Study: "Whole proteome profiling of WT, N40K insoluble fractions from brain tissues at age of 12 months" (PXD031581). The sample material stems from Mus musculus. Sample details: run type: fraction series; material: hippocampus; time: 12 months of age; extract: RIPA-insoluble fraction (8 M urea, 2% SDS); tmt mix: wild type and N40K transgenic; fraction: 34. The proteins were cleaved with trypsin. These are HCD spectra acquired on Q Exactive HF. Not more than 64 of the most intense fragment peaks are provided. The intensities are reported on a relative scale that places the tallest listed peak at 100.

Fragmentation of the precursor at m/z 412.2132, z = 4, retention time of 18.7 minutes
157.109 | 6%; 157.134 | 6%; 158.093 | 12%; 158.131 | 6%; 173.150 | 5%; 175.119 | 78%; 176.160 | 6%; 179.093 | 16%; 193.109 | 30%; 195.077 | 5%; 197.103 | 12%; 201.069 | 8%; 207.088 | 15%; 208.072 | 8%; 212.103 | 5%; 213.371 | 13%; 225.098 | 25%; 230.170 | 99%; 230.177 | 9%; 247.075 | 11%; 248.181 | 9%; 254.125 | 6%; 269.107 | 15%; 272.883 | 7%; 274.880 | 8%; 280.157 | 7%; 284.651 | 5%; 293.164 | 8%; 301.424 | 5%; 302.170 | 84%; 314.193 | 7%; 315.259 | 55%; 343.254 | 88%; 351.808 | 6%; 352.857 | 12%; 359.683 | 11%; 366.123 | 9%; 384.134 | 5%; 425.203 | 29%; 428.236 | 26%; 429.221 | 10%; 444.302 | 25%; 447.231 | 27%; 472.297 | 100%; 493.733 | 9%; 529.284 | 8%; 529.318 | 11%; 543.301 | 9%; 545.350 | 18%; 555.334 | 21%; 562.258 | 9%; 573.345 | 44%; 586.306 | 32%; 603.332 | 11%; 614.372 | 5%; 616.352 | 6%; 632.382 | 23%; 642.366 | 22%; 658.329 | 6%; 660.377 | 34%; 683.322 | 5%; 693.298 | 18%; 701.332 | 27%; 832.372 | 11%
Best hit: [TMT6plex]-IETSHMDGTNRR
Estimated confidence: 0.99
Other possibilities: nothing close
Mods: a TMT 6/10/11-plex tag on the N-terminus
Calculated mass: 1644.8205 Da
Precursor mass error: +1.9 ppm
Backbone bonds with an ion: 8 of 11
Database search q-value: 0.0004
Neutral mass: 1644.824 Da
Order taken from the database: G8-R11
Peak labels: 472.297 [b2]; 230.170 [intact tag]; 343.254 [b1]; 302.170 [y5^2]; 175.119 [y1]; 315.259 [a1]; 573.345 [b3]; 660.377 [b4]; 586.306 [y5-NH3]; 425.203 [y7^2]; 701.332 [y6-NH3]; 428.236 [y3-NH3]; 444.302 [a2]; 225.098 [SH internal]; 632.382 [a4]; 642.366 [b4-H2O]; 555.334 [b3-H2O]; 545.350 [a3]; 207.088 [SH-H2O internal]; 269.107 [HM internal]; 197.103 [SH-CO internal]; 158.093 [y1-NH3]; 359.683 [y6^2]; 832.372 [y7-NH3]; 247.075 [MD internal]; 603.332 [y5]; 429.221 [GTNR internal]; 493.733 [y8^2]; 529.284 [y4-NH3]; 293.164 [y5-H2O^2]; 314.193 [y2-NH3]; 157.109 [y1-H2O]; 384.134 [HMD internal]